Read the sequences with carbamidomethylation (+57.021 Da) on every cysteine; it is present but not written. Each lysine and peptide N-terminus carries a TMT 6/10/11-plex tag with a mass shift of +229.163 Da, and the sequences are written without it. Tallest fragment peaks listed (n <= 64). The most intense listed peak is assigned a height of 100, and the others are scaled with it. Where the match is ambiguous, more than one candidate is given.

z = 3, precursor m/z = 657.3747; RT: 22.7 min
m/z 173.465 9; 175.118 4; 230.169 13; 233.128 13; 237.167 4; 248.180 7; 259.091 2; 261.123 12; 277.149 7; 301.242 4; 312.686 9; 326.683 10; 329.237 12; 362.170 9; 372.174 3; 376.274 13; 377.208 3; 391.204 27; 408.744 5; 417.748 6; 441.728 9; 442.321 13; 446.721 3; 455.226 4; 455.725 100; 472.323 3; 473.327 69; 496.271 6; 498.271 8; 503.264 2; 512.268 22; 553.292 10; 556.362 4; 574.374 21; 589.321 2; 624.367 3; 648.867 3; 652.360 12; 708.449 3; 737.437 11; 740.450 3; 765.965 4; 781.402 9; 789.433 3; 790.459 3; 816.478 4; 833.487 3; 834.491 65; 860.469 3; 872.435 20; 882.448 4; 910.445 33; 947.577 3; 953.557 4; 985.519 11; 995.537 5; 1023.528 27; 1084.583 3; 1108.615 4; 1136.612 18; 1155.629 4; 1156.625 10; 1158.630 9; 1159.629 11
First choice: EHGVEELLPYTPK
ID confidence: 0.90
Runners-up: -
Calculated monoisotopic mass: 1969.0926 Da
Precursor error: +4.9 ppm
Intensity explained: 75%
Bonds covered: 11 of 12
Species: Chaetomium thermophilum
Neutral mass: 1969.102 Da
Annotation:
m/z 173.465 9 unassigned; 175.118 4 unassigned; 230.169 13 tag ion; 233.128 13 internal PY-CO; 237.167 4 y2^2; 248.180 7 unassigned; 259.091 2 internal EE; 261.123 12 internal PY; 277.149 7 b3^2; 301.242 4 unassigned; 312.686 9 unassigned; 326.683 10 b4^2; 329.237 12 unassigned; 362.170 9 internal PYT; 372.174 3 internal EEL; 376.274 13 y1; 377.208 3 unassigned; 391.204 27 b5^2; 408.744 5 y5-H2O^2; 417.748 6 y5^2; 441.728 9 unassigned; 442.321 13 unassigned; 446.721 3 b6-H2O^2; 455.226 4 unassigned; 455.725 100 b6^2; 472.323 3 unassigned; 473.327 69 y2; 496.271 6 b2; 498.271 8 unassigned; 503.264 2 b7-H2O^2; 512.268 22 b7^2; 553.292 10 b3; 556.362 4 y3-H2O; 574.374 21 y3; 589.321 2 unassigned; 624.367 3 a4; 648.867 3 unassigned; 652.360 12 b4; 708.449 3 unassigned; 737.437 11 y4; 740.450 3 unassigned; 765.965 4 unassigned; 781.402 9 b5; 789.433 3 unassigned; 790.459 3 unassigned; 816.478 4 y5-H2O; 833.487 3 unassigned; 834.491 65 y5; 860.469 3 unassigned; 872.435 20 unassigned; 882.448 4 a6; 910.445 33 b6; 947.577 3 y6; 953.557 4 unassigned; 985.519 11 unassigned; 995.537 5 a7; 1023.528 27 b7; 1084.583 3 unassigned; 1108.615 4 a8; 1136.612 18 b8; 1155.629 4 unassigned; 1156.625 10 unassigned; 1158.630 9 unassigned; 1159.629 11 unassigned

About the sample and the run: Species of origin: Thermochaetoides thermophila. Conditions of this sample: strain: CGMCC 3.17990; material: mycelium; medium: CCM medium; time: 3 days growth; temperature: 30, 50 and 55 °C mixed in one TMT set; fraction: 14. Protease for the digest: trypsin. Setup: Q Exactive Plus, HCD.